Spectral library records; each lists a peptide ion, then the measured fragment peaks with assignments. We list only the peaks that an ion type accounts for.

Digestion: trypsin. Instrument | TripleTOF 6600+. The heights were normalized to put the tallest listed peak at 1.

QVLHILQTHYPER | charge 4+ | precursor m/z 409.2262
110.070; 0.28 (imm. H)
136.073; 0.12 (imm. Y)
175.124; 0.20 (y1)
401.219; 1.00 (y3)
431.897; 0.28 (y10^3)
461.255; 0.20 (b4-NH3)
465.734; 0.24 (y7^2)
469.597; 0.20 (y11^3)
564.278; 0.23 (y4)
574.340; 0.35 (b5-NH3)
578.811; 0.20 (y9^2)
802.400; 0.20 (y6)
815.473; 0.08 (b7-NH3)
913.421; 0.33 (y7-NH3)
916.549; 0.12 (b8-NH3)
1043.536; 0.40 (y8)
Estimated confidence: confident